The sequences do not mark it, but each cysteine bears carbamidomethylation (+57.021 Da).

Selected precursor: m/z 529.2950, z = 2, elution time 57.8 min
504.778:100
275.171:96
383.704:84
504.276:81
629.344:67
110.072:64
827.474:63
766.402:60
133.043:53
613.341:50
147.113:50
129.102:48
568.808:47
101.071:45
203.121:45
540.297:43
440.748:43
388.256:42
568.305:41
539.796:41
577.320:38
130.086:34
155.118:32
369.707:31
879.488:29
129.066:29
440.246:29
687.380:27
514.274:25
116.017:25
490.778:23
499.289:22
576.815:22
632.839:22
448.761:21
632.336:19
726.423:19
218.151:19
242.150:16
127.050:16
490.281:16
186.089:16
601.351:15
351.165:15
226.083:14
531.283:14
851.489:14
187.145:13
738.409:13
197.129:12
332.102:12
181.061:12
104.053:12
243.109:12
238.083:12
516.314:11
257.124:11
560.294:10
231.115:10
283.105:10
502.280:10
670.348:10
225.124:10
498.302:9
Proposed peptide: VMTIVQNPR 90%
PTMs: none
Calculated mass: 1056.5750 Da
Share of listed intensity explained: 14%
Cleavages seen: 4 of 8
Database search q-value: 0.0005
Protein: Small ribosomal subunit protein uS13 (DPMN_152535, A0A9D4FJ26)
Measured neutral mass: 1056.575 Da
Annotated peaks: immonium Q = 101.071 | immonium M = 104.053 | a2 = 203.121 | b2 = 231.115 | y4 = 514.274 | y5 = 613.341 | y6 = 726.423 | y7 = 827.474

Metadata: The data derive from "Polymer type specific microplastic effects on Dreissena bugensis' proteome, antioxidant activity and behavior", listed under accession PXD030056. Species of origin: Dreissena rostriformis bugensis. Recorded for this sample: material: digestive gland. Peptides were produced with trypsin as the protease. Mass spectrometer used: Q Exactive HF-X.